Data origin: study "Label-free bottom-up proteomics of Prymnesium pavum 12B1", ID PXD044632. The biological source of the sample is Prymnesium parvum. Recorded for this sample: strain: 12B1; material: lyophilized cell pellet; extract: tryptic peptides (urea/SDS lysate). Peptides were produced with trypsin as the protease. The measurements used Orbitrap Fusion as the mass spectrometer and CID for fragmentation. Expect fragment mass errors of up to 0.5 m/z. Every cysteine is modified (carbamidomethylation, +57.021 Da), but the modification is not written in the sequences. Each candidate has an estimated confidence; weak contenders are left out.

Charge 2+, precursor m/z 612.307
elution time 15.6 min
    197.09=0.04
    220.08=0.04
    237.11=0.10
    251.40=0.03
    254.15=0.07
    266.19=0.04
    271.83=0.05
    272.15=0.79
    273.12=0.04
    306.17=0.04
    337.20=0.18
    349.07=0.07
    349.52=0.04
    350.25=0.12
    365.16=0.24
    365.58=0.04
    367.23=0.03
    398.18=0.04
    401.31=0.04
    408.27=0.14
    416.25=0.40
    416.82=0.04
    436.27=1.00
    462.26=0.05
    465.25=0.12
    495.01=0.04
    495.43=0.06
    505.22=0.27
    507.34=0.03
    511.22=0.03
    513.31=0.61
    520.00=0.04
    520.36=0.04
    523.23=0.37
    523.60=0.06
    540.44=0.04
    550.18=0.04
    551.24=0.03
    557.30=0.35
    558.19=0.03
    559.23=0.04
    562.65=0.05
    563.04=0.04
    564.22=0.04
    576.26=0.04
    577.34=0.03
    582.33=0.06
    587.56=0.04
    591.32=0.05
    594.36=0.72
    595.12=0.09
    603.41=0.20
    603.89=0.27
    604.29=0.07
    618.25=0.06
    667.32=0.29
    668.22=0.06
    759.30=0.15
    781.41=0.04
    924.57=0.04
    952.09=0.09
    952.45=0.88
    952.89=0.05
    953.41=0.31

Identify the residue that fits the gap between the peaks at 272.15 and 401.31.
Delta = 129.16; match: glutamate (E) (residue mass 129.04).

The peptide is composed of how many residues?
It has 10 residues.

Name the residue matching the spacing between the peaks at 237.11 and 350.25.
Observed 113.14, residue mass 113.08, matched to leucine or isoleucine (L/I).

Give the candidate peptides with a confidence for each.
1. VHLDSDREPR (99%)

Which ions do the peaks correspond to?
ion	m/z
b8+	952.45
y2+	272.15
y4+	557.30
b6+	667.32
prec-H2O++	603.41
y6+	759.30
b3+	350.25
b4+	465.25
b2+	237.11
y2-H2O+	254.15
b6+ iso1	668.22
y3+	401.31
y4+ iso1	558.19

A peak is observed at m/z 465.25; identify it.
The signal at m/z 465.25 is annotated b4+: the first 4 residues (VHLD), charge 1+.

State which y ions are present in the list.
y2, y3, y4 and y6.